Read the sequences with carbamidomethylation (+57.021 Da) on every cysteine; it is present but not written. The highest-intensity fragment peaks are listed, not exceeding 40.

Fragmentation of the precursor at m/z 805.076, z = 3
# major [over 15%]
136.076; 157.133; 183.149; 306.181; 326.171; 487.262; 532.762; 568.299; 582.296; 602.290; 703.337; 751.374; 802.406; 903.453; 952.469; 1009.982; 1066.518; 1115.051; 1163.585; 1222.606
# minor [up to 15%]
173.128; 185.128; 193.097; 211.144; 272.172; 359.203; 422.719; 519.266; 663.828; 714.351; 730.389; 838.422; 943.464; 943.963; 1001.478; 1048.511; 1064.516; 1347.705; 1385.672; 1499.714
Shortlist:
- LAPLDPLGHNYGVYTVTDQSPR (confidence 0.99)
Bonds covered: 14 of 21
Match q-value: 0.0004
Protein: Cartilage intermediate layer protein 2 (CILP2, Q8IUL8)
Position in protein: 1049-1070
Fragment assignments: 136.08 is imm Y, 157.13 is a2, 183.15 is PL-CO internal, 185.13 is b2, 211.14 is PL internal, 272.17 is y2, 326.17 is PLD internal, 359.20 is y3, 487.26 is y4, 519.27 is PLGHN internal, 602.29 is y5, 703.34 is y6, 802.41 is y7, 903.45 is y8, 943.46 is y17-H2O^2, 943.96 is y17-NH3^2, 952.47 is y17^2, 1001.48 is y18-NH3^2, 1009.98 is y18^2, 1048.51 is y9-H2O, 1066.52 is y9, 1115.05 is y20^2, 1222.61 is y11, 1347.71 is b13, 1385.67 is y12, 1499.71 is y13

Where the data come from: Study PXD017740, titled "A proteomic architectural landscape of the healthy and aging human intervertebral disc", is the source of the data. The specimen is from Homo sapiens. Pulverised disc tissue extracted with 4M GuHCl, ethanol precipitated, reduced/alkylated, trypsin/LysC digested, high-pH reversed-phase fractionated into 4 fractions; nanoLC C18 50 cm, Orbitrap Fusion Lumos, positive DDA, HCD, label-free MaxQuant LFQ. The protein sample was treated with trypsin for digestion. Run on Orbitrap Fusion Lumos, fragmented with HCD.